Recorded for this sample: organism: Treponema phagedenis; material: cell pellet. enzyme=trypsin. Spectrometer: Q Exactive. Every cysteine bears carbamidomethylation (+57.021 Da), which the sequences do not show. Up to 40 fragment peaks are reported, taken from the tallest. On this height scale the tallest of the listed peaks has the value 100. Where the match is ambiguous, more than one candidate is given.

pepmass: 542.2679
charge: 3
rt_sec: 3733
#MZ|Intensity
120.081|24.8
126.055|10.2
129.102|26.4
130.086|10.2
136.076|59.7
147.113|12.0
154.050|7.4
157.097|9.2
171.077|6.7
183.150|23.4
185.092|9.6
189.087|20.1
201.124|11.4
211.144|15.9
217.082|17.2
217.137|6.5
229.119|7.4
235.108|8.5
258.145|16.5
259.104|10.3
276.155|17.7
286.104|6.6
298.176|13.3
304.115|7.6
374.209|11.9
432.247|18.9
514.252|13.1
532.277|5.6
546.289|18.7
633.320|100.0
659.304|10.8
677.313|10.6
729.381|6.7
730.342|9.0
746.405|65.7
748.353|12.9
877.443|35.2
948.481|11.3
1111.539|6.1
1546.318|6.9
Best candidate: SESPIYAMLSNGVEK (very high, 99%)
Mass error: +0.3 ppm; Intensity explained: 90%; Backbone bonds with an ion: 11 of 14; Observed mass: 1623.782 Da; Residues whose order the peaks leave open: S1-E2, P4-I5, G12-V13
Fragment assignments: y1+ +K (147.11); y2+ +E (276.16); y4+ +GV (432.25); y5+ +N (546.29); y6+ +S (633.32); y7+ +L (746.41); y8+ +M (877.44); y9+ +A (948.48); y10+ +Y (1111.54); b2+ +SE (217.08); b3+ +S (304.12); b5+ +PI (514.25); b6+ +Y (677.31); b7+ +A (748.35); y1-H2O+ (129.10); y1-NH3+ (130.09); y2-H2O+ (258.15); y7-NH3+ (729.38); b3-H2O+ (286.10); b6-H2O+ (659.30); b7-H2O+ (730.34); a2+ (189.09); internal-GV (157.10); internal-PI-CO (183.15); internal-SP (185.09); internal-LS (201.12); internal-PI (211.14); internal-VE (229.12); internal-YA (235.11); internal-SNG (259.10); internal-SPI (298.18); internal-PIY (374.21); immonium Y (136.08)